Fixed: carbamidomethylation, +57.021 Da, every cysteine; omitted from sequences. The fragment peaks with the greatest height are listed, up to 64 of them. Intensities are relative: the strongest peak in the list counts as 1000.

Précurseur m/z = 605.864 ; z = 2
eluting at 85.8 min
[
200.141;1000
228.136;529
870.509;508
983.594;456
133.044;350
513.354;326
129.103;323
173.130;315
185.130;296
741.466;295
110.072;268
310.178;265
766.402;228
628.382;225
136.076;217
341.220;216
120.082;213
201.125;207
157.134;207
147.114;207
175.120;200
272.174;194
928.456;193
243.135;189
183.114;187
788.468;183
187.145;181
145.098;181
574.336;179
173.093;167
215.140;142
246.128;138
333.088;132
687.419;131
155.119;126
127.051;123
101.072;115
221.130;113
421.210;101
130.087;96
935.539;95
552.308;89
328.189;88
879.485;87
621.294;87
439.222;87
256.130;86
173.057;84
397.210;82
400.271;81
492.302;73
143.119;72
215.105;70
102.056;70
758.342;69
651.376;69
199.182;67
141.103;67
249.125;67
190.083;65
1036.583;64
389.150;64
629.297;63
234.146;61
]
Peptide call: NLLELDLKPR
Assignment confidence: 99%
PTMs: none
Formula: C54H95N15O16
Theoretical neutral mass: 1209.7081 Da
Matched intensity: 36%
Cleavages seen: 8 of 9
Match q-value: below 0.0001
From protein: dihydroxy-acid dehydratase (ILV3, Q5AJY2)
Protein positions: 271-280
Assigned peaks: {"175.120": "y1 +R", "272.174": "y2 +P", "400.271": "y3 +K", "513.354": "y4 +L", "628.382": "y5 +D", "741.466": "y6 +L", "870.509": "y7 +E", "983.594": "y8 +L", "492.302": "y8++", "228.136": "b2 +NL", "341.220": "b3 +L", "200.141": "a2", "102.056": "imm E"}
Probably mixed in: GDCLDVLEYK/2 at m/z 606.29, with y1 147.114, b2 173.057, y2 310.178, b3 333.088, y3 439.222, y4 552.308, y5 651.376, y6 766.402, y7 879.485

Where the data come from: The sample was taken from Candida albicans. Conditions of this sample: material: isolated mitochondria; extract: FASP trypsin digest. Enzyme used for proteolysis: trypsin. Recorded with HCD fragmentation (instrument: LTQ Orbitrap Elite).